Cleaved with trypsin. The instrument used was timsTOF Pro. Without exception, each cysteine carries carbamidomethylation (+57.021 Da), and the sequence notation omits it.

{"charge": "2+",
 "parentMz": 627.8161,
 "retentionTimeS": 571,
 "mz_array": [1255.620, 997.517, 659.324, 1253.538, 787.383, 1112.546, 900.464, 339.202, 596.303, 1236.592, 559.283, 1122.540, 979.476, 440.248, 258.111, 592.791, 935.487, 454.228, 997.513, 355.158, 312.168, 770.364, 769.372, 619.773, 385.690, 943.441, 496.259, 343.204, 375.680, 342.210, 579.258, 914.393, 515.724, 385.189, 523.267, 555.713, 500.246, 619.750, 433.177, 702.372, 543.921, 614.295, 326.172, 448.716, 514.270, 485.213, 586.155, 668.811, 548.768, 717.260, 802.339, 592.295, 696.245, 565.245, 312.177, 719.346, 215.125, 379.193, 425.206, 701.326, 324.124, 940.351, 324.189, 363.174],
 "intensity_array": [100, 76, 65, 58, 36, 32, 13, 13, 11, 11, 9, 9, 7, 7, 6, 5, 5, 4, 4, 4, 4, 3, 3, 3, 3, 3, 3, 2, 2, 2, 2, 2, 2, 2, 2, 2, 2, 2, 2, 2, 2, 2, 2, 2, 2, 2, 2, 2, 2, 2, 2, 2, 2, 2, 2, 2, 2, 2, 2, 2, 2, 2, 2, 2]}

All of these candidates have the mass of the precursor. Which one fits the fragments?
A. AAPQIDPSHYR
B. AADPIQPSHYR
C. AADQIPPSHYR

AADPIQPSHYR, candidate B. Matching b and y ions: 4 for A, 9 for B and 6 for C.

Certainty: firm
Fragment annotation: 659.324 = y5+ | 787.383 = y6+ | 900.464 = y7+ | 997.517 = y8+ | 1112.546 = y9+ | 592.295 = y10++ | 258.111 = b3+ | 355.158 = b4+ | 596.303 = b6+ | 769.372 = y6-H2O+ | 770.364 = y6-NH3+ | 385.189 = y6-H2O++ | 326.172 = internal DPI | 339.202 = internal PIQ | 454.228 = internal DPIQ | 485.213 = internal PSHY